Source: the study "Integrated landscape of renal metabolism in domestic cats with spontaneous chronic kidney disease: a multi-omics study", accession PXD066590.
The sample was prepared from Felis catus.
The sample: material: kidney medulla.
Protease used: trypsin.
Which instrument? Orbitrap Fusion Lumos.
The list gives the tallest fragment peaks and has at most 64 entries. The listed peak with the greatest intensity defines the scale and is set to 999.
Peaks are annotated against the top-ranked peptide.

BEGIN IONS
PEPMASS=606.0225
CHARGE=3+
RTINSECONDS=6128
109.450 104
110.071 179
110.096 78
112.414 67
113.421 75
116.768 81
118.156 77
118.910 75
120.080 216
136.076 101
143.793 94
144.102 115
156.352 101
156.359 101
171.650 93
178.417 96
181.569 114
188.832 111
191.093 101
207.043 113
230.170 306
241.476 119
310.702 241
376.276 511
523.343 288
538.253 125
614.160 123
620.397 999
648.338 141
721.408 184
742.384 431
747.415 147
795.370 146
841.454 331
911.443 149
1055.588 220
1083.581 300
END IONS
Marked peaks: 376.276 = y1 +K[+229.1629], 523.343 = y2 +F, 620.397 = y3 +P, 310.702 = y3(2+), 742.384 = b7, 841.454 = b8 +V, 1083.581 = b10 +LE, 120.080 = b2-17(2+), 1055.588 = a10, 230.170 = tag ion
Best hit: RVAEGTQVLELPFK[+229.1629] - probable, 90%
Molecular formula: C80[13C]4H139N20[15N]O23
Calculated monoisotopic mass: 1815.0457 Da
Backbone bonds with an ion: 6 of 13
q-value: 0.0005
Protein match: Serpin family C member 1 (SERPINC1, A0ABI7WBG2)
Protein's organism: Felis catus
Order not shown by the fragments: R1-Q7, L9-E10